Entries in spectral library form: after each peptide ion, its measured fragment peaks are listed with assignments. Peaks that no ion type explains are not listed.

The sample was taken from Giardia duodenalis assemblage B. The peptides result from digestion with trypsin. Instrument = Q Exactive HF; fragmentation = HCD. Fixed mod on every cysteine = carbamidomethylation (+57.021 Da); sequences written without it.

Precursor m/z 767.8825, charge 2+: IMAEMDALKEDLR
(288.203,100) <y2>
(217.137,56) <a2>
(1290.632,41) <y11>
(245.132,33) <b2>
(844.490,28) <y7>
(959.517,26) <y8>
(1090.554,25) <y9>
(645.820,21) <y11 2+>
(1219.595,17) <y10>
(175.119,17) <y1>
(660.366,16) <y5>
(316.169,16) <b3>
(711.340,15) <y12 2+>
(773.455,12) <y6>
(1247.556,12) <b11>
(332.126,11) <MAE internal>
(445.212,10) <b4>
(532.271,10) <y4>
(201.087,9) <AE internal>
(545.784,7) <y9 2+>
(1421.664,6) <y12>
(403.230,5) <y3>
(610.304,5) <y10 2+>
(203.085,4) <MA internal>
Confidence: almost certain

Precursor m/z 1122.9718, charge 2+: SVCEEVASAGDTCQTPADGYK
(650.314,100) <y6>
(1312.544,55) <y12>
(1470.613,54) <y14>
(419.123,50) <CEE internal>
(1541.651,46) <y15>
(290.080,30) <CE internal>
(1383.572,27) <y13>
(587.211,23) <b5-H2O>
(605.223,22) <b5>
(751.364,21) <y7>
(1140.493,20) <y10>
(686.281,19) <b6-H2O>
(518.190,19) <VCEE internal>
(367.200,14) <y3>
(1640.700,13) <y16>
(347.138,12) <b3>
(704.287,12) <b6>
(482.224,10) <y4>
(844.351,9) <b8-H2O>
(757.309,8) <b7-H2O>
(458.173,8) <b4-H2O>
(1255.514,8) <y11>
(1039.441,8) <y9>
(1523.626,8) <y15-H2O>
(632.301,7) <y6-H2O>
(358.162,7) <EEV internal>
(1294.542,7) <y12-H2O>
(476.181,6) <b4>
(385.173,6) <TPAD internal>
(775.315,6) <b7>
(187.108,6) <b2>
(259.093,5) <EE internal>
Confidence: almost certain

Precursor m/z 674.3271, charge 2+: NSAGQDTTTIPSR
(359.203,100) <y3>
(1075.536,45) <y10>
(202.082,43) <b2>
(890.458,38) <y8>
(775.432,25) <y7>
(175.119,24) <y1>
(273.119,20) <b3>
(1146.583,19) <y11>
(174.087,16) <a2>
(573.333,16) <y5>
(129.066,15) <AG internal>
(1018.515,14) <y9>
(472.288,13) <y4>
(255.110,11) <b3-H2O>
(330.140,8) <b4>
Confidence: almost certain

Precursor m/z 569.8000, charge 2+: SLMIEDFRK
(173.128,100) <a2>
(201.123,41) <b2>
(86.097,23) <L/I immonium>
(938.482,17) <y7>
(104.053,15) <M immonium>
(807.436,13) <y6>
(217.137,12) <LM-CO internal>
(694.351,12) <y5>
(450.281,11) <y3>
(129.102,8) <y1-H2O>
(147.113,6) <y1>
(84.081,6) <K-NH3 immonium>
(243.134,6) <IE internal>
(332.164,5) <b3>
(215.139,5) <IE-CO internal>
(469.745,4) <y7 2+>
(120.081,4) <F immonium>
(565.309,4) <y4>
(84.045,3) <E-H2O immonium>
(245.130,3) <LM internal>
(130.086,3) <y1-NH3>
Confidence: almost certain

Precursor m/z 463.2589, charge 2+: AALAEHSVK
(86.097,100) <L/I immonium>
(115.087,50) <a2>
(670.350,48) <y6>
(143.082,39) <b2>
(392.221,32) <y7 2+>
(110.072,31) <H immonium>
(129.102,23) <y1-H2O>
(157.133,23) <AL-CO internal>
(783.435,22) <y7>
(84.081,17) <K-NH3 immonium>
(599.315,17) <y5>
(147.113,16) <y1>
(185.128,14) <AL internal>
(256.165,14) <b3>
(470.270,13) <y4>
(427.739,13) <y8 2+>
(130.086,10) <y1-NH3>
(72.081,9) <V immonium>
(335.680,8) <y6 2+>
(333.212,7) <y3>
(425.177,5) <AEHS internal>
(451.229,4) <LAEH internal>
Confidence: almost certain

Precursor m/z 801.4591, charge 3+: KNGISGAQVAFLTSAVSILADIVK
(858.531,100) <y8>
(957.594,84) <y9>
(926.505,55) <b10>
(1073.585,54) <b11>
(1216.706,49) <y12>
(545.327,48) <y5>
(658.414,47) <y6>
(1115.664,43) <y11>
(1028.627,32) <y10>
(756.398,32) <b8>
(771.497,28) <y7>
(300.155,22) <LAD internal>
(463.753,21) <b10 2+>
(474.295,21) <y4>
(359.266,17) <y3>
(246.182,15) <y2>
(500.275,15) <b5>
(1186.651,15) <b12>
(593.827,15) <b12 2+>
(678.858,15) <b14-H2O 2+>
(228.133,14) <QV internal>
(628.340,13) <b7>
(855.473,13) <b9>
(428.237,13) <b9 2+>
(714.385,12) <b15-H2O 2+>
(537.292,12) <b11 2+>
(215.140,12) <LT internal>
Confidence: almost certain